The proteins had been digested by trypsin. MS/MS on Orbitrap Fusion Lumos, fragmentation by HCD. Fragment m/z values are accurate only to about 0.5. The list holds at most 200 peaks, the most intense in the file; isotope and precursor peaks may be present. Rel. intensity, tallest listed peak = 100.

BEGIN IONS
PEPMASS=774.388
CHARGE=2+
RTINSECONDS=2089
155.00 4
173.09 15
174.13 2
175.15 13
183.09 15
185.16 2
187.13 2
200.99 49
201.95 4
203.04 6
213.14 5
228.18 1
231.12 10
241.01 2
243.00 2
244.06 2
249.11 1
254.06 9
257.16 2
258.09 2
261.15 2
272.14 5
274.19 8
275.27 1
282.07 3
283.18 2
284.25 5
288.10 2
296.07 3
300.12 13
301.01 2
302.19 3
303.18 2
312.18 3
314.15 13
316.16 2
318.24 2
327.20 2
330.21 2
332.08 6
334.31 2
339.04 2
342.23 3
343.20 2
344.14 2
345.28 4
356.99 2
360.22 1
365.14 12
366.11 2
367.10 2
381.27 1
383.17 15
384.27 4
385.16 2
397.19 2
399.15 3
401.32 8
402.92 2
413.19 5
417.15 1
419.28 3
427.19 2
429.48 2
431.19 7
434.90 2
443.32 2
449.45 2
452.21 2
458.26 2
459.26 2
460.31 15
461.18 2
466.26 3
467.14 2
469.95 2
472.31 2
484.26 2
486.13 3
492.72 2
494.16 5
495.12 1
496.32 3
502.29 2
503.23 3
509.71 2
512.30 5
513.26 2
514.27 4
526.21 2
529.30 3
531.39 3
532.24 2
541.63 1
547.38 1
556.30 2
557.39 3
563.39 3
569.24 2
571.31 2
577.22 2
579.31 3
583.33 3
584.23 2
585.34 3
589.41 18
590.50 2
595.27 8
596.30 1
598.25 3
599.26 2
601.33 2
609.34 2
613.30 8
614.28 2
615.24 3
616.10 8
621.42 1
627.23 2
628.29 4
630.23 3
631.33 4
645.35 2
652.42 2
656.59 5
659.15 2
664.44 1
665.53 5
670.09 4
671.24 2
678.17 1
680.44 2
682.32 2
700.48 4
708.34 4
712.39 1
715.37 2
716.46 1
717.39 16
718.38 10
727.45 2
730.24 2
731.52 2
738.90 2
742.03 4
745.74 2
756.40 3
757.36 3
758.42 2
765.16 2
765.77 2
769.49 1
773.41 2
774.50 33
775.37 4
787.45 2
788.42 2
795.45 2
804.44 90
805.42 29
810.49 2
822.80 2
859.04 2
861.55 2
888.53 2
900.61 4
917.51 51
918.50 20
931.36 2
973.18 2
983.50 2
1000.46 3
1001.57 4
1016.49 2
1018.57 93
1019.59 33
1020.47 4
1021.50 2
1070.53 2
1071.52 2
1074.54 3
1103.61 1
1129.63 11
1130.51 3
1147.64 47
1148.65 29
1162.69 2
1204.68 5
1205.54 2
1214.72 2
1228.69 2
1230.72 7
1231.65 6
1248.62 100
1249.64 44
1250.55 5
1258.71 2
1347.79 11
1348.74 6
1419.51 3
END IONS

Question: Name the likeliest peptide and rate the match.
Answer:
1) EAVTETLSQEWVR | confident, 99%

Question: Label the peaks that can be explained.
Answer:
m/z 1248.62: y10
m/z 1018.57: y8
m/z 804.44: y6
m/z 917.51: y7
m/z 200.99: b2
m/z 1147.64: y9
m/z 1249.64: y10 isotope
m/z 1019.59: y8 isotope
m/z 1148.65: y9 isotope
m/z 805.42: y6 isotope
m/z 918.50: y7 isotope
m/z 589.41: y4
m/z 717.39: y5
m/z 460.31: y3
m/z 173.09: a2
m/z 383.17: b4-H2O
m/z 183.09: b2-H2O
m/z 175.15: y1
m/z 300.12: b3
m/z 1129.63: y9-H2O
m/z 1347.79: y11
m/z 718.38: y5 isotope
m/z 401.32: b4
m/z 274.19: y2
m/z 613.30: b6-H2O
m/z 1230.72: y10-H2O
m/z 1348.74: y11 isotope
m/z 512.30: b5-H2O
m/z 272.14: a3
m/z 631.33: b6
m/z 384.27: b4-H2O isotope
m/z 1001.57: y8-NH3
m/z 590.50: y4 isotope
m/z 614.28: b6-H2O isotope
m/z 461.18: y3 isotope
m/z 513.26: b5-H2O isotope

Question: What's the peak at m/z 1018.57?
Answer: m/z 1018.57 is assigned as y8, that is, the last 8 residues (TLSQEWVR), charge 1+.

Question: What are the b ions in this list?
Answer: b2, b3, b4 and b6.

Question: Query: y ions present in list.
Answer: y1, y2, y3, y4, y5, y6, y7, y8, y9, y10 and y11.

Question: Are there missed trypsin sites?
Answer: Zero missed sites.